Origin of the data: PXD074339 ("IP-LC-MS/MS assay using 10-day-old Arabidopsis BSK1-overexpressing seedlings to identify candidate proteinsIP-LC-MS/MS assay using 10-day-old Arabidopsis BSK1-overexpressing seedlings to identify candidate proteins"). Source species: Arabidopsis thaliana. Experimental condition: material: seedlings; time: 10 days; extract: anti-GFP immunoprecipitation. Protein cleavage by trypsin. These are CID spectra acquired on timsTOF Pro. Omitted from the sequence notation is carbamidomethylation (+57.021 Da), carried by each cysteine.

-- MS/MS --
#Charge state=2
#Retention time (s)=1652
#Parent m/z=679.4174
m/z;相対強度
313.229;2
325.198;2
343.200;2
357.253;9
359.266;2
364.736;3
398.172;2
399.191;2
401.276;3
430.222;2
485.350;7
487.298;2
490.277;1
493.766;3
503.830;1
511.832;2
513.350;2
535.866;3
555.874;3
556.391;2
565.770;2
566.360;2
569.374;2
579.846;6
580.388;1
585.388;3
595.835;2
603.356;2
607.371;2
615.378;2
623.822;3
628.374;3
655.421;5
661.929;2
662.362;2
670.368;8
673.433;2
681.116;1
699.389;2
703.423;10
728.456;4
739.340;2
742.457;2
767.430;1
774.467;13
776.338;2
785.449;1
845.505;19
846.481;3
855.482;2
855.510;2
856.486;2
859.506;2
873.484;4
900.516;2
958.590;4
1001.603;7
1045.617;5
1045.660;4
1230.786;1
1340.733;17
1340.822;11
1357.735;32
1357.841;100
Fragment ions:
- 313.229: b3
- 343.200: int(SIAA)
- 357.253: y3
- 485.350: a5
- 513.350: b5
- 566.360: b6-18
- 579.846: y11(2+)
- 615.378: y12(2+)
- 655.421: b7
- 703.423: y6
- 742.457: b8
- 774.467: y7
- 845.505: y8
- 958.590: y9
- 1001.603: b10
- 1045.617: y10
- 1357.841: parent
Top candidate: KAISIAASKMPIK
ID confidence: leaning
Alternative assignments: KAISIAASMKPIK [doubtful]
These differ by one swap of neighbours.
Precursor neutral mass: 1356.820 Da